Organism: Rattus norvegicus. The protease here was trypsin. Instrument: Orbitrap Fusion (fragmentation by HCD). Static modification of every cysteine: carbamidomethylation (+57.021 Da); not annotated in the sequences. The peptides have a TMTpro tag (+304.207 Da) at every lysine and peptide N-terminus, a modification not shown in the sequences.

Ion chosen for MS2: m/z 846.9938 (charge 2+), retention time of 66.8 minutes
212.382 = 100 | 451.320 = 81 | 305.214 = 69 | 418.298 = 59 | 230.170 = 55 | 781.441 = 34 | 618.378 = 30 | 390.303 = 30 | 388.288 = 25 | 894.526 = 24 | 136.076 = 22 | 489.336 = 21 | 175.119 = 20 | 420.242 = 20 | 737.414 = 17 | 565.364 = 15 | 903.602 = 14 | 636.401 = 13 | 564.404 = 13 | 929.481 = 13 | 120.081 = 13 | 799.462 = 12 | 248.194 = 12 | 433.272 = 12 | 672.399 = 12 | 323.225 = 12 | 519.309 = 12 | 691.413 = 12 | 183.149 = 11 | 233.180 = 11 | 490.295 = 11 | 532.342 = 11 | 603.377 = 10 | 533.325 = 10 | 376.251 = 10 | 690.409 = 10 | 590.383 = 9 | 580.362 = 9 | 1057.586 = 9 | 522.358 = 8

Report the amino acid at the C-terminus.
Lysine (K)

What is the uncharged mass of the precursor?
Neutral mass = 2 × (m/z − 1.00728) = 1691.973 Da.

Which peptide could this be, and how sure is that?
IAEYLYANK [0.99]

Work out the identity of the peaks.
136.08 -> Y immonium, 305.21 -> cleaved tag, 390.30 -> a1, 418.30 -> b1, 451.32 -> y1, 489.34 -> b2, 565.36 -> y2, 590.38 -> a3, 618.38 -> b3, 636.40 -> y3, 781.44 -> b4, 799.46 -> y4, 894.53 -> b5, 1057.59 -> b6

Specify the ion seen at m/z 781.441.
The ion observed at m/z 781.441 is b4. It represents the first 4 residues (IAEY), charge 1+.